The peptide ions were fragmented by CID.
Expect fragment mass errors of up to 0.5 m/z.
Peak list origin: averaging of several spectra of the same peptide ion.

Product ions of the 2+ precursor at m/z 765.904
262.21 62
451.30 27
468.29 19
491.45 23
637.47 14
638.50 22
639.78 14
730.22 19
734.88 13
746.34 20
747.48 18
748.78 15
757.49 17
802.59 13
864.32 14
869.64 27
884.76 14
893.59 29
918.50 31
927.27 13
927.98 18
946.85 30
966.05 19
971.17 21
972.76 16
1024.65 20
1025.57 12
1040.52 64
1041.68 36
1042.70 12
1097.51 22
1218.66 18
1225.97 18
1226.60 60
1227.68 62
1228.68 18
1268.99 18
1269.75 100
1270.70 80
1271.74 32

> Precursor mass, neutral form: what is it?
A neutral mass of 1529.793 Da follows from (m/z − 1.00728) × 2.

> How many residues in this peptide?
10 residues long.

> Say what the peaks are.
262.21: y(2)
746.34: y(7)
893.59: y(8)
1040.52: y(9)
491.45: b(1)
638.50: b(2)
1097.51: b(6)
1269.75: b(8)
1041.68: y(9) M+1
1270.70: b(8) M+1

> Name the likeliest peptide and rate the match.
1) [+304.2054]-WFFNVVGDSR (prob. 99%)

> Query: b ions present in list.
b1, b2, b6 and b8.

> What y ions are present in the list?
y2, y7, y8 and y9.

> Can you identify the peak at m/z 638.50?
The ion observed at m/z 638.50 is b(2). It represents the first 2 residues (WF), charge 1+.

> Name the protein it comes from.
Acetyl-coenzyme A synthetase, chloroplastic/glyoxysomal (ACS, B9DGD6), residues 493 to 502.